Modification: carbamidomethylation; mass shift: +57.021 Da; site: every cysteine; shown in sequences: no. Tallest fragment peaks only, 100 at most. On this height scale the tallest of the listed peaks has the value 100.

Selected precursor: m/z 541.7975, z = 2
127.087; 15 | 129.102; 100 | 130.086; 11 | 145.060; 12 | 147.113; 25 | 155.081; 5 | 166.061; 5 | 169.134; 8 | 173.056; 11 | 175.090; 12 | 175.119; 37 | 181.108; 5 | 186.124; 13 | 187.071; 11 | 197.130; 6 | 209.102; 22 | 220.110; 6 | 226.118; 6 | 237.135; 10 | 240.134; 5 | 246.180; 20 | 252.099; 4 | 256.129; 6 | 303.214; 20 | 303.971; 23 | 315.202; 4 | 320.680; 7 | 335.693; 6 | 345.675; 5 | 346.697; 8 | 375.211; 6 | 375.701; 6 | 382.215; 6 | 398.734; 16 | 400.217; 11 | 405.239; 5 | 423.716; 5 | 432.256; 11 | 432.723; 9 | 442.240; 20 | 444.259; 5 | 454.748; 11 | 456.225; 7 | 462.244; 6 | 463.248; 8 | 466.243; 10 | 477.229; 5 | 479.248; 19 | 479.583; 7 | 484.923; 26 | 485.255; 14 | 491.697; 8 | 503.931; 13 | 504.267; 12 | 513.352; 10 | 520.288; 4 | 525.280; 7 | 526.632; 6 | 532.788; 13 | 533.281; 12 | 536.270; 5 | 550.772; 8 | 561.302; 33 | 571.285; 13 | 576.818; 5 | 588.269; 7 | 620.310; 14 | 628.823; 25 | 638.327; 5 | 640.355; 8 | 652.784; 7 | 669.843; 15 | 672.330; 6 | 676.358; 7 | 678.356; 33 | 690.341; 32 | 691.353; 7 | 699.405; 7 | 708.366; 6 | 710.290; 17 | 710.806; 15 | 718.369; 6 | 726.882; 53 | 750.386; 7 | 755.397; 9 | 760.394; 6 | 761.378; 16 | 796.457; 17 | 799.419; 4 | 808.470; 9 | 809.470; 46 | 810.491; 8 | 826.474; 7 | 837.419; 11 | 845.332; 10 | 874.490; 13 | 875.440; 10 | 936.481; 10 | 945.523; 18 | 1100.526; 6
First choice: HAEKIEEVK, near certain, 99%
Mods: none
Calculated mass: 1081.5768 Da
Mass error: +3.4 ppm
Intensity explained: 24%
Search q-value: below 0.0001
From protein: Serrate RNA effector molecule homolog (SRRT, Q9BXP5)
Protein positions: 736-744
Protein's organism: Homo sapiens
Observed mass: 1081.580 Da
Order not shown by the fragments: E3-K4
Fragment ions: {"129.102": "y1-H2O", "130.086": "y1-NH3", "147.113": "y1", "181.108": "a2", "209.102": "b2", "246.180": "y2", "345.675": "b6-H2O 2+", "466.243": "b4", "504.267": "y4", "532.788": "parent-H2O 2+", "533.281": "parent-NH3 2+", "691.353": "b6-NH3", "708.366": "b6", "837.419": "b7", "874.490": "y7", "936.481": "b8", "945.523": "y8"}

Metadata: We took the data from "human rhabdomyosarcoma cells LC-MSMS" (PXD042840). The sample was taken from Homo sapiens. Protease used: trypsin. The fragmentation method was HCD, and the measurements were made on Q Exactive HF.